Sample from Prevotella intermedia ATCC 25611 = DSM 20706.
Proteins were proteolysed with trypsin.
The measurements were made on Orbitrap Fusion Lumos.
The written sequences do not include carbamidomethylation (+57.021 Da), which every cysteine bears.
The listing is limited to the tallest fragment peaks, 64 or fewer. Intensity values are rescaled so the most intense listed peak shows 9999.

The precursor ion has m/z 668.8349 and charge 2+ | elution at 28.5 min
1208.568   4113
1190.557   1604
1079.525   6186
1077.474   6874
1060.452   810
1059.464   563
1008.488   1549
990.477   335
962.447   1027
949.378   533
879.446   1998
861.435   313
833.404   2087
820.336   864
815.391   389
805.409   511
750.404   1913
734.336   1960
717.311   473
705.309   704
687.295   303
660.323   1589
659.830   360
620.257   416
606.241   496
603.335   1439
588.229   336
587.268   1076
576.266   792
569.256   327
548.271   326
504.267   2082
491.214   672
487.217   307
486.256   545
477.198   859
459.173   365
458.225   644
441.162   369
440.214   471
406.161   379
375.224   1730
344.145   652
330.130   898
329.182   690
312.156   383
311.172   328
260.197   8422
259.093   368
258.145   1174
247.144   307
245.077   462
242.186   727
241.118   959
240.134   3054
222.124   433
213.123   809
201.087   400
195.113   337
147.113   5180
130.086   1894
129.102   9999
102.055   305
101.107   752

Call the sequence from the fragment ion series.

The precursor ion (m/z 668.8349, charge 2+) has a neutral mass of 1335.655 Da.

The y series goes from the C-terminus, and its starting value is water plus a proton (19.018):
y1 147.113: +128.095 = K
y2 260.197: +113.084 = L/I
y3 375.224: +115.027 = D
y4 504.267: +129.043 = E
y5 603.335: +99.068 = V
y6 750.404: +147.069 = F
y7 879.446: +129.042 = E
y8 1008.488: +129.042 = E
y9 1079.525: +71.037 = A
y10 1208.568: +129.043 = E
MH+ minus the last y ion: 128.09 = K

With a proton (1.007) as the starting point, the b ladder from the N-terminus reads:
b2 258.145: +257.138 = a gap consistent with E + K, or R + T
b3 329.182: +71.037 = A
b4 458.225: +129.043 = E
b5 587.268: +129.043 = E
b6 734.336: +147.068 = F
b7 833.404: +99.068 = V
b8 962.447: +129.043 = E
b9 1077.474: +115.027 = D
b10 1190.557: +113.083 = L/I
Beyond the last b ion, up to the whole peptide (MH+, less water): 128.09 = K

Matched peptide: KEAEEFVEDIK. Calculated mass: 1335.656 Da. The steps do not tell L from I, so the letters chosen there are not shown by the ladders.

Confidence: 99%
Fragment ions:
129.102  y1-H2O
260.197  y2
1077.474  b9
1079.525  y9
147.113  y1
1208.568  y10
240.134  b2-H2O
833.404  b7
504.267  y4
879.446  y7
734.336  b6
750.404  y6
130.086  y1-NH3
375.224  y3
1190.557  b10
660.323  p-NH3(2+)
1008.488  y8
603.335  y5
258.145  b2
587.268  b5
962.447  b8
241.118  b2-NH3
330.130  internal EAE
477.198  internal AEEF
1060.452  b9-NH3
101.107  a1
242.186  y2-H2O
329.182  b3
491.214  internal FVED
344.145  internal VED
458.225  b4
1059.464  b9-H2O
486.256  y4-H2O
805.409  a7
717.311  b6-NH3
440.214  b4-H2O
245.077  internal ED
201.087  internal EA
815.391  b7-H2O
312.156  b3-NH3
406.161  internal EEF
259.093  internal EE
459.173  internal EAEE
659.830  p-H2O(2+)
990.477  y8-H2O
311.172  b3-H2O
569.256  b5-H2O
861.435  y7-H2O
247.144  internal FV
102.055  imm(E)